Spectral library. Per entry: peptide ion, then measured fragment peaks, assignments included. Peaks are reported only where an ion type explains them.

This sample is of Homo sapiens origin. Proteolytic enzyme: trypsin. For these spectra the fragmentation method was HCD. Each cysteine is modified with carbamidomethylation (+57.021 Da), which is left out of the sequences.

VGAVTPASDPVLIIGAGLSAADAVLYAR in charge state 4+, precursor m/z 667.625
143.117	13	AV-CO internal
157.097	10	b2
159.076	10	AS internal
169.133	6	PV-CO internal
171.112	12	AV internal
175.118	20	y1
183.112	8	VT-H2O internal
186.087	11	GAG internal
187.071	6	AD internal
197.128	8	PV internal
199.180	15	LI-CO internal
201.123	7	VT internal
227.174	10	LI internal
228.133	26	b3
229.129	7	y2-NH3
240.133	8	GLS-H2O internal
242.149	5	IGA internal
246.155	18	y2
258.107	8	AAD internal
258.144	7	GLS internal
284.195	8	IIG internal
299.170	17	IGAG internal
299.206	14	a4
310.211	9	PVL internal
327.202	13	b4
329.180	17	GAVT internal
345.139	6	SAAD internal
371.155	28	PASD internal
392.191	7	y3-NH3
409.218	73	y3
423.295	7	PVLI internal
428.250	20	b5
522.302	100	y4
567.275	10	PASDPV internal
621.370	47	y5
692.406	35	y6
798.396	19	b9
807.433	43	y7
878.470	34	y8
949.507	21	y9
994.517	29	b11
1036.538	38	y10
1107.600	25	b12
1206.645	6	y12
1220.684	10	b13
Probability correct: 99%